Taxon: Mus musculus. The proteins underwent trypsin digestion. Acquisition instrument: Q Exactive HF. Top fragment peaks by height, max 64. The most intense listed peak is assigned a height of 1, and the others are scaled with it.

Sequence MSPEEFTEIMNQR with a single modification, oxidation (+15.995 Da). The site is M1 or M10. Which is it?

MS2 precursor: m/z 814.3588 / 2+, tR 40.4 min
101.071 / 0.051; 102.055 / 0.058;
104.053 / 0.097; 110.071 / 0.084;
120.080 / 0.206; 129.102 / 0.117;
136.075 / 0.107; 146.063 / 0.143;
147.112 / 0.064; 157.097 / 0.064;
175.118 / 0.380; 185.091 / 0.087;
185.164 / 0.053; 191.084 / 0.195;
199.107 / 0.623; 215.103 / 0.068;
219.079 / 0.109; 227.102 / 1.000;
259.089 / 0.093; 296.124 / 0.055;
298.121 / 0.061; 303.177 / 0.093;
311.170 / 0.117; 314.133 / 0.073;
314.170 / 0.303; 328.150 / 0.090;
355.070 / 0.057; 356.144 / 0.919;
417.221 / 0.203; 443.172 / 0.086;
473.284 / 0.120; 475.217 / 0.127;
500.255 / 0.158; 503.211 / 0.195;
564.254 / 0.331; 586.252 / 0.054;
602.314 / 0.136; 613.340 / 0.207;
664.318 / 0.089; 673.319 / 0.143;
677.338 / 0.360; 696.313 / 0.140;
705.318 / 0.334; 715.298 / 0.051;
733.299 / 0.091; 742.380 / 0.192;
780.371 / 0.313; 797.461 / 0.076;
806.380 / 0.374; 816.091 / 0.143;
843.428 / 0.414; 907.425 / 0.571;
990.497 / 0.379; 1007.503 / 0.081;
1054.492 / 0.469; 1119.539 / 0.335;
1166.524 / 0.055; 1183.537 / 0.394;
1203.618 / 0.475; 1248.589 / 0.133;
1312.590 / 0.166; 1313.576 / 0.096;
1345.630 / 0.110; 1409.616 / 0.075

Take y(7) at 907.425, y(8) at 1054.492 and y(9) at 1183.537: this evidence fits M10 and not M1. The answer is M10, corresponding to MSPEEFTEIM(+15.99)NQR.

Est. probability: 99%
Ion assignments: y(1) +R = 175.118, y(2) +Q = 303.177, y(3) +N = 417.221, y(4) +M(+15.99) = 564.254, y(5) +I = 677.338, y(6) +E = 806.380, y(7) +T = 907.425, y(8) +F = 1054.492, y(9) +E = 1183.537, y(10) +E = 1312.590, y(11)++ +P = 705.318, b(2) +MS = 219.079, y(4)-CH4SO = 500.255, y(5)-CH4SO = 613.340, y(6)-CH4SO = 742.380, y(7)-CH4SO = 843.428, y(8)-CH4SO = 990.497, y(9)-CH4SO = 1119.539, y(10)-CH4SO = 1248.589, y(11)-CH4SO = 1345.630, y(11)-CH4SO++ = 673.319, y(11)-H2O++ = 696.313, b(3)-H2O = 298.121, a(2) = 191.084, internal-SPE-H2O = 296.124, internal-SPE = 314.133, internal-PEE = 356.144, internal-SPEE = 443.172, internal-PEEF = 503.211, internal-PEEFTE = 733.299, imm(Q) = 101.071, imm(E) = 102.055, imm(M) = 104.053, imm(F) = 120.080